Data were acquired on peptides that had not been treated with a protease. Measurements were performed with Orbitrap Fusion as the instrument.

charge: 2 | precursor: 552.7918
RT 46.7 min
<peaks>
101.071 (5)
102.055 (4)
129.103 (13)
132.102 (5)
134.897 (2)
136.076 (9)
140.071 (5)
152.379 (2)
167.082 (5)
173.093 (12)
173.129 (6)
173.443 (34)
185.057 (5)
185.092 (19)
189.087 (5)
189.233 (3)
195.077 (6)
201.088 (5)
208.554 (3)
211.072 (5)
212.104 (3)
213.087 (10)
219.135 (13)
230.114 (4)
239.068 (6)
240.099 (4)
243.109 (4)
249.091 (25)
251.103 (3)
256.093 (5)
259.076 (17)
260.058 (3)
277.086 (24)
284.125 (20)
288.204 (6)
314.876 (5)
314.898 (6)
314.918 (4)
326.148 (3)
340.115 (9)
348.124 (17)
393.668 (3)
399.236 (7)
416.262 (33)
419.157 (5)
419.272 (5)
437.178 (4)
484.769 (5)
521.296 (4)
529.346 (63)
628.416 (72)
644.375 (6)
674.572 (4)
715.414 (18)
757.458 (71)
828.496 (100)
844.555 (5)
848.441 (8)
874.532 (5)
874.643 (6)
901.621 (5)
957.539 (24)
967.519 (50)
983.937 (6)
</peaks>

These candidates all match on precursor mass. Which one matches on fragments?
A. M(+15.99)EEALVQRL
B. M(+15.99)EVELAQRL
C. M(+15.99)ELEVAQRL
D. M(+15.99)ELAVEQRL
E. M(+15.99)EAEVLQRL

Result: E, M(+15.99)EAEVLQRL.

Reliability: 99%
Ions assigned:
Imm-Q 101.07
Imm-E 102.06
y1 132.10
int EA-28 173.09
int EA 201.09
b2-64 213.09
a2 249.09
b2-18 259.08
b2 277.09
b3-64 284.13
y2 288.20
b3 348.12
y3-17 399.24
y3 416.26
y4 529.35
y5 628.42
y6 757.46
y7 828.50
y8 957.54